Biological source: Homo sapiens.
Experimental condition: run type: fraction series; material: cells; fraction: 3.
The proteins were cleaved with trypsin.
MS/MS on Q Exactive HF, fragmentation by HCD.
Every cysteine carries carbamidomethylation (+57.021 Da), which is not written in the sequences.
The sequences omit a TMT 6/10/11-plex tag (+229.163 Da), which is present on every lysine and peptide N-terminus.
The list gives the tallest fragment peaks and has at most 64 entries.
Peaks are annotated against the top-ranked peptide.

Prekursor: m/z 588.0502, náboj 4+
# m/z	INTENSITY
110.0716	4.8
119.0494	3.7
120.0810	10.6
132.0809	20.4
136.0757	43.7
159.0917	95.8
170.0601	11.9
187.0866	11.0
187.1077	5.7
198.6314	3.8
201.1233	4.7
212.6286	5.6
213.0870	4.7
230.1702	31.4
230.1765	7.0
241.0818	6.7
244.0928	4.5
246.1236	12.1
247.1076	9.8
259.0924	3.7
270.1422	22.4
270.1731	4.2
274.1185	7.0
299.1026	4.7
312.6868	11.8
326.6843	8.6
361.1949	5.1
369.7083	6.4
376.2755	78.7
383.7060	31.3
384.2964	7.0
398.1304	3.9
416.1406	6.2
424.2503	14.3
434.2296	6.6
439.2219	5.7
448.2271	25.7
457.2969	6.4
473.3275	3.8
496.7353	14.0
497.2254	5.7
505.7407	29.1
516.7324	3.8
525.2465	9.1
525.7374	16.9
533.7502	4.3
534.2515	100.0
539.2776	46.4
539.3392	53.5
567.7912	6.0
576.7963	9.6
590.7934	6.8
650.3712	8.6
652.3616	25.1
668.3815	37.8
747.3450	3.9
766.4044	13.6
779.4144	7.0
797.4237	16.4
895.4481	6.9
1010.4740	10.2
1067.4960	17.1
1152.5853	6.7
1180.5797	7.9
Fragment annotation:
mz,ion
376.2755,y1
539.3392,y2
270.1731,y2^2
668.3815,y3
797.4237,y4
424.2503,b2
212.6286,b2^2
539.2776,b3
270.1422,b3^2
652.3616,b4
326.6843,b4^2
766.4044,b5
383.7060,b5^2
895.4481,b6
448.2271,b6^2
1010.4740,b7
505.7407,b7^2
1067.4960,b8
534.2515,b8^2
1180.5797,b9
590.7934,b9^2
650.3712,y3-H2O
779.4144,y4-H2O
1152.5853,y7-NH3
576.7963,y7-NH3^2
439.2219,b6-H2O^2
496.7353,b7-H2O^2
497.2254,b7-NH3^2
525.2465,b8-H2O^2
525.7374,b8-NH3^2
187.1077,internal-VS
241.0818,internal-EE-H2O
244.0928,internal-NE
246.1236,internal-SW-CO
259.0924,internal-EE
274.1185,internal-SW
416.1406,internal-NEDG
110.0716,Imm-H
136.0757,Imm-Y
159.0917,Imm-W
230.1702,intact tag
Assignment: GHDLNEDGLVSWEEYK (99%)
Molecular formula: C99[13C]8H159N23[15N]2O34
Error: +1.1 ppm
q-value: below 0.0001
From protein: Calumenin (CALU, O43852)
Protein positions: 115-130
Measured neutral mass: 2348.172 Da